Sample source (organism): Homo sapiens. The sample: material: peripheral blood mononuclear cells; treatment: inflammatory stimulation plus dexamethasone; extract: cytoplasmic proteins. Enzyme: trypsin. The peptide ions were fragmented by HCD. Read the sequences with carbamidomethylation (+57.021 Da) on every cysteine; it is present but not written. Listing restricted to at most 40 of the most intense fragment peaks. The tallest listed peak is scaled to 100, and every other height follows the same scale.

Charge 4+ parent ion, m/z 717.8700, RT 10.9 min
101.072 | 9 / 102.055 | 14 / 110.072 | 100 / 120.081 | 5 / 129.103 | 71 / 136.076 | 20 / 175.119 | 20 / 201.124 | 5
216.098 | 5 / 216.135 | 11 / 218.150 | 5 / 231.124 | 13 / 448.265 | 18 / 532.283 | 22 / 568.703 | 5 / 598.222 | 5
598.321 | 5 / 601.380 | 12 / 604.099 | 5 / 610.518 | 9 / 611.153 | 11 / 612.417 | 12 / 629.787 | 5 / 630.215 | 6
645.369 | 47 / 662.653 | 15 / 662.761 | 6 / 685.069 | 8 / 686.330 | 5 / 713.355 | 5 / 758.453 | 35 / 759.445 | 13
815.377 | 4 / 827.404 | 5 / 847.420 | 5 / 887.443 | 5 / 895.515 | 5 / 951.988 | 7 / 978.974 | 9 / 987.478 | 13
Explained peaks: 175.12 [y1] | 532.28 [y4] | 645.37 [y5] | 758.45 [y6] | 895.52 [y7] | 448.27 [y7++] | 827.40 [y14++] | 847.42 [y21+++] | 201.12 [b2] | 887.44 [b15++] | 951.99 [b16++] | 987.48 [b17++] | 978.97 [b17-NH3++] | 216.14 [SK internal] | 101.07 [imm. Q] | 102.06 [imm. E] | 110.07 [imm. H]
ID: ISKHKENLQHTQAEEEAHLLTQQR, probability 90%
Protein: Serine/threonine-protein kinase TAO3 (TAOK3, Q9H2K8)
Measured neutral mass: 2867.451 Da
Residues the ladder does not order: I1-S2, H4-H10, T11-E15, T21-Q23